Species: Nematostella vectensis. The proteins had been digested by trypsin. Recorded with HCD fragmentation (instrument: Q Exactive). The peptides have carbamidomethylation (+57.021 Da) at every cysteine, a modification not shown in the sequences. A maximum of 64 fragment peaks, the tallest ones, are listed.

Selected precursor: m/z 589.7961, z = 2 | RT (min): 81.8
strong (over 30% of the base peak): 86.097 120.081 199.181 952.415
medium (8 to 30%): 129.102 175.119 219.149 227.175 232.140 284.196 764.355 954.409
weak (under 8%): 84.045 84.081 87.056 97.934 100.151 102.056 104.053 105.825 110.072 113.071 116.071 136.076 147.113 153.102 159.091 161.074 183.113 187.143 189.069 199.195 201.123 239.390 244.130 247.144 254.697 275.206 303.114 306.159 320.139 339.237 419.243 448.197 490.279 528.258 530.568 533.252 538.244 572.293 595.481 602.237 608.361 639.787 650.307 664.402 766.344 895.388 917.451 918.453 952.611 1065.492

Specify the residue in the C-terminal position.
Arginine, written R.

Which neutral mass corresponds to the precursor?
1177.578 Da, found by subtracting 1.00728 from the m/z and multiplying the difference by 2.

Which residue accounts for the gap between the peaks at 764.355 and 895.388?
The spacing comes out at 131.033. That corresponds to methionine (M), residue mass 131.040.

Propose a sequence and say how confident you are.
LIGMNCALMR (high, 99%)

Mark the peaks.
86.097 = L/I immonium, 87.056 = N immonium, 104.053 = M immonium, 161.074 = internal GM-CO, 175.119 = y(1), 189.069 = internal GM, 199.181 = a(2), 227.175 = b(2), 284.196 = b(3), 303.114 = internal GMN, 306.159 = y(2), 419.243 = y(3), 448.197 = y(7)^2+, 490.279 = y(4), 533.252 = y(9)^2+, 650.307 = y(5), 764.355 = y(6), 895.388 = y(7), 952.415 = y(8), 1065.492 = y(9)

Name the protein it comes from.
Uncharacterized protein (NEMVEDRAFT_v1g236860, A7S2C1), residues 307 to 316 (not unique: other genes encoding it, 2).

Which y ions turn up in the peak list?
y1, y2, y3, y4, y5, y6, y7, y8 and y9.

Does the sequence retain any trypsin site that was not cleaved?
No missed sites.

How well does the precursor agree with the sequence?
The computed m/z is 589.7958; the error is therefore +0.6 ppm.